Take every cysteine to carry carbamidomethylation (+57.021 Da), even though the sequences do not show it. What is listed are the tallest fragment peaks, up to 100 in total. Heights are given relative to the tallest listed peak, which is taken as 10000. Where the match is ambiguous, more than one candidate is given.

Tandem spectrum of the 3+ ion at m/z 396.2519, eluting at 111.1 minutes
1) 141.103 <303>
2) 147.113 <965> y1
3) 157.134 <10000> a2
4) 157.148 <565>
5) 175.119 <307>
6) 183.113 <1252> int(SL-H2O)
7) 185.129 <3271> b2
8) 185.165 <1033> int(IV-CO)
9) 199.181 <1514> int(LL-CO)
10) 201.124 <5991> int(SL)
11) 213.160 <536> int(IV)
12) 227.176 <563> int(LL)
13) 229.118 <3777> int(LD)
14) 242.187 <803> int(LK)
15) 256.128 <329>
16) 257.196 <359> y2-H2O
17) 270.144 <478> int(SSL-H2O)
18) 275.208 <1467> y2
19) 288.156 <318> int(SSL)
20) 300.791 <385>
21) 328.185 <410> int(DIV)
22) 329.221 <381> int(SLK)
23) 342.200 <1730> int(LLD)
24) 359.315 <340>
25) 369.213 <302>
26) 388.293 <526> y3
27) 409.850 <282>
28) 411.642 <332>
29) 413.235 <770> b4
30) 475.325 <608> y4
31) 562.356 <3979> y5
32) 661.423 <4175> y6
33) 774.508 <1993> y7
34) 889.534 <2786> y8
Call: ALLDIVSSLKK
Posterior probability: 0.99
Could also be: none in contention
Molecular formula: C54H99N13O16; Theoretical neutral mass: 1185.7333 Da; Precursor error: +0.5 ppm; Backbone bonds with an ion: 9 of 10; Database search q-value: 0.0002; Protein: Acyl-CoA 6-desaturase (Fads2, Q9Z122); Order not shown by the fragments: A1-L2

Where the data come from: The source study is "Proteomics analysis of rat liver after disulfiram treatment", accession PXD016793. The origin of the sample is Rattus norvegicus. Conditions of this sample: strain: Sprague-Dawley; material: liver; treatment: disulfiram; dose: 100 mg/kg body weight; medium: standard diet; time: 12 weeks. The proteins were cleaved with trypsin. Acquisition: HCD on Q Exactive.